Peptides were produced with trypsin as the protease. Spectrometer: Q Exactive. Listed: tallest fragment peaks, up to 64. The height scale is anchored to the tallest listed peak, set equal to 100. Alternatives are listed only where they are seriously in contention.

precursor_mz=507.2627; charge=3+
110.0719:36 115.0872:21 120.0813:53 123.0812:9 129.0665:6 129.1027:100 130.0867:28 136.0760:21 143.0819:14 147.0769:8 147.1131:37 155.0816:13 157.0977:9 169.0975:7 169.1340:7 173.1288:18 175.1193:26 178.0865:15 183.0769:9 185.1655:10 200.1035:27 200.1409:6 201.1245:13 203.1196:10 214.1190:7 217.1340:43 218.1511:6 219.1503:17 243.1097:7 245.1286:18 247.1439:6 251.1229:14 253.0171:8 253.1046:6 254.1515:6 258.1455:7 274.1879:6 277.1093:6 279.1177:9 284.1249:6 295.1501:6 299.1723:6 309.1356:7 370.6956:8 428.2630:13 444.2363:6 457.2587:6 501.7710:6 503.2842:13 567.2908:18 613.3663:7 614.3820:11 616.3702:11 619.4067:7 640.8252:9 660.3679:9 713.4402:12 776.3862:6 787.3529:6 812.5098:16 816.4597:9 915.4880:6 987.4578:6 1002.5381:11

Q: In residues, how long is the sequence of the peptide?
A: Peptide length = 15 residues.

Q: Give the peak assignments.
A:
- y1, 147.1131
- y2, 218.1511
- y10, 1002.5381
- y10^2, 501.7710
- y11^2, 567.2908
- y12^2, 640.8252
- b2, 143.0819
- y1-18, 129.1027
- y1-17, 130.0867
- y2-18, 200.1409
- y2-17, 201.1245
- a2, 115.0872
- int. AAA, 214.1190
- imm(F), 120.0813

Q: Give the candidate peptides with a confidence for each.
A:
1. AAPFMSNGDRLAAAK (prob. 99%)

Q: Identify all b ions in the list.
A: b2.

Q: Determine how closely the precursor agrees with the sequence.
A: +3.3 ppm, based on a calculated m/z of 507.2610.

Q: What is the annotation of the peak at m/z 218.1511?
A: That peak, m/z 218.1511, is y2: the last 2 residues (AK), charge 1+.

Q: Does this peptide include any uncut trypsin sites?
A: The peptide has 1, after R10.